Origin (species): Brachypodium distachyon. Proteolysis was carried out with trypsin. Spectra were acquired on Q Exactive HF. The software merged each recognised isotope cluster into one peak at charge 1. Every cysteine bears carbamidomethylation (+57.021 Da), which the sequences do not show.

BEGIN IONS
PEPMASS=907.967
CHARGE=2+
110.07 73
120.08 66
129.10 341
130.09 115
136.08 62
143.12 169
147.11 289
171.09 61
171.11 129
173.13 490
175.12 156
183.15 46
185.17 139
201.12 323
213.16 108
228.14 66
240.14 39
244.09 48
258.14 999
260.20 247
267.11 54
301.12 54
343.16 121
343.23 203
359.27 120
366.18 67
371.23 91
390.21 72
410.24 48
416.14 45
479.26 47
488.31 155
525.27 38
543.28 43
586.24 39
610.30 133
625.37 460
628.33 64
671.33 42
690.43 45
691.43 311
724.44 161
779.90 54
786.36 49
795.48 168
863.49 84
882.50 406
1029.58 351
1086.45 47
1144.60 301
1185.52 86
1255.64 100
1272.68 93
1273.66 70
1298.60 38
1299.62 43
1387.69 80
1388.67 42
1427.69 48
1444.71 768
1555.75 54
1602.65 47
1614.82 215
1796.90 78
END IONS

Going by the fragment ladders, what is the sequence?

The precursor's neutral mass is 1813.919 Da, given m/z 907.967 and charge 2+.

y ladder, read from the C-terminal end, beginning with water plus a proton (19.018):
y1 147.11: +128.09 = K
y2 260.20: +113.09 = L/I
y3 359.27: +99.07 = V
y4 488.31: +129.04 = E
y5 625.37: +137.06 = H
y6 724.44: +99.07 = V
y7 795.48: +71.04 = A
y8 882.50: +87.02 = S
y9 1029.58: +147.08 = F
y10 1144.60: +115.02 = D
y11 1272.68: +128.08 = Q
y12 1387.69: +115.01 = D
y13 1444.71: +57.02 = G
y15 1614.82: +170.11 = a gap that fits A + V, or G + L/I (order open)
From the end of the y ladder to the whole peptide (MH+): 200.11 = a gap that fits L/I + S, or T + V (order open)

The b series is read from the N-terminus and starts from a proton (1.007):
b2 201.12: +200.11 = a gap that fits L/I + S, or T + V (order open)
b3 258.14: +57.02 = G
b4 371.23: +113.09 = L/I
b6 543.28: +172.05 = a gap that fits D + G (order open)
b7 671.33: +128.05 = Q
b8 786.36: +115.03 = D
b(n) 1555.75: +769.39 = an unassigned stretch
Last b ion to MH+ minus water: 241.17 = a gap that fits K + L/I (order open)

Sequence with mass gaps: [200.11 Da]GLGDQDFSAVHEVLK. Mass does not tell L from I, so L stands for either.

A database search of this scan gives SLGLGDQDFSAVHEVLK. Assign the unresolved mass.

200.11: SL, 200.116 by calculation
Calculated mass 1813.921 Da; observed 1813.919 Da.

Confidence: very strong, 99%
Ions assigned:
y1 147.11
y2 260.20
y3 359.27
y4 488.31
y5 625.37
y6 724.44
y7 795.48
y8 882.50
y9 1029.58
y10 1144.60
y11 1272.68
y12 1387.69
y13 1444.71
y15 1614.82
b2 201.12
b3 258.14
b4 371.23
b6 543.28
b7 671.33
b8 786.36
b15 1555.75
y1-H2O 129.10
y1-NH3 130.09
y11-NH3 1255.64
y11-NH3^2 628.33
y13-NH3 1427.69
b3-H2O 240.14
b5-H2O 410.24
b6-H2O 525.27
a2 173.13
a4 343.23
int. LG-CO 143.12
int. LG 171.11
int. VL-CO 185.17
int. VL 213.16
int. GLG 228.14
int. DQ 244.09
int. HE 267.11
int. GDQ 301.12
int. GLGD 343.16
int. VHE 366.18
int. GDQD 416.14
int. HEVL 479.26
immonium H 110.07
immonium F 120.08